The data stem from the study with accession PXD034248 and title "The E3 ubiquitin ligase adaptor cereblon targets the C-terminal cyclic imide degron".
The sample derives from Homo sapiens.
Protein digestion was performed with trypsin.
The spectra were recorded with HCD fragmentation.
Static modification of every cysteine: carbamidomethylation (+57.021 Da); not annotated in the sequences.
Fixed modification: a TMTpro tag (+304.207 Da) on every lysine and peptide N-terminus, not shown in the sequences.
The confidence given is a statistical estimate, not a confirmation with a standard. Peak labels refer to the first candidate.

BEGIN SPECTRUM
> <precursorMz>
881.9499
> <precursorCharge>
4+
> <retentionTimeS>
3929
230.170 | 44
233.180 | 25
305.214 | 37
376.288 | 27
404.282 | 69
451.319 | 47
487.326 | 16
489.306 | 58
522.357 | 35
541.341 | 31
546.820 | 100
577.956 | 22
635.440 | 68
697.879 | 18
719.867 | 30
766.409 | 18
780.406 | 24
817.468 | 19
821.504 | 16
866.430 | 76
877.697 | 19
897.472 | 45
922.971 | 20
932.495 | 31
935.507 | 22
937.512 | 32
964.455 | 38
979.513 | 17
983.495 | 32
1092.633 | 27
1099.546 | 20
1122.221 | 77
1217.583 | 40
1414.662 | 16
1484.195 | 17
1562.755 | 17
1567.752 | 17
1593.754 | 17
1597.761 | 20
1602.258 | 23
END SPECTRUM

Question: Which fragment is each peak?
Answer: y1 at 451.319 | y2 at 522.357 | y3 at 635.440 | y5 at 821.504 | y6++ at 489.306 | y7 at 1092.633 | y7++ at 546.820 | y10++ at 719.867 | y13++ at 897.472 | y15++ at 983.495 | b1 at 404.282 | b2 at 541.341 | b3++ at 487.326 | b7++ at 780.406 | b9++ at 866.430 | b9+++ at 577.956 | b10++ at 922.971 | b11++ at 979.513 | a1 at 376.288 | parent-NH3++++ at 877.697 | tag ion at 305.214

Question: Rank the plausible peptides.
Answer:
1) VHKECCHGDLLECADDRADLAK (almost certain, 99%)